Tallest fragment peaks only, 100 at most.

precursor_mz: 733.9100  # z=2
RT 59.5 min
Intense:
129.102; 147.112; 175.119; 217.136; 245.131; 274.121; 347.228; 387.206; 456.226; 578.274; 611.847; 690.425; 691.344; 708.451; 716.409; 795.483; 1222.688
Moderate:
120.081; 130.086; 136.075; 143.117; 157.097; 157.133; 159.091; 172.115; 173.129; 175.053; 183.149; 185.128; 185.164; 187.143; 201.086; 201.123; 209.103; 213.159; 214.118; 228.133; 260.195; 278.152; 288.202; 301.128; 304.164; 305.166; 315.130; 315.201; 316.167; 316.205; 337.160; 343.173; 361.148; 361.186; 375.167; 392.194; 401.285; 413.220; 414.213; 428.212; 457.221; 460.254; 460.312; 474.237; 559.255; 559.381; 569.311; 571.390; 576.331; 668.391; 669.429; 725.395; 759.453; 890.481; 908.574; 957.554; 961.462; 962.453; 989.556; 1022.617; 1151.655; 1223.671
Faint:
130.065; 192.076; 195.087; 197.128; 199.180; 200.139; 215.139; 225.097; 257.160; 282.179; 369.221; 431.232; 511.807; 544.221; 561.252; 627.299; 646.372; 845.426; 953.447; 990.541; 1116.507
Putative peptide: MLAENISHGLLLR
Confidence: near certain
Chemical formula: C64H111N19O18S | Theoretical neutral mass: 1465.8075 Da | Mass error: -1.4 ppm
Peak annotations: 175.119 = y1, 217.136 = a2, 245.131 = b2, 288.202 = y2, 315.130 = internal AEN, 316.167 = b3, 401.285 = y3, 428.212 = internal LAEN, 511.807 = y9^2, 559.255 = b5, 571.390 = y5, 576.331 = y10^2, 611.847 = y11^2, 668.391 = y12^2, 708.451 = y6, 725.395 = parent-NH3^2, 795.483 = y7, 908.574 = y8, 953.447 = b9, 1022.617 = y9, 1151.655 = y10, 1222.688 = y11

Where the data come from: The sample is from Homo sapiens. The sample: run type: fraction series; strain: HEK293; material: cells; dose: 1 mg peptide; fraction: 04. The peptide ions were fragmented by HCD.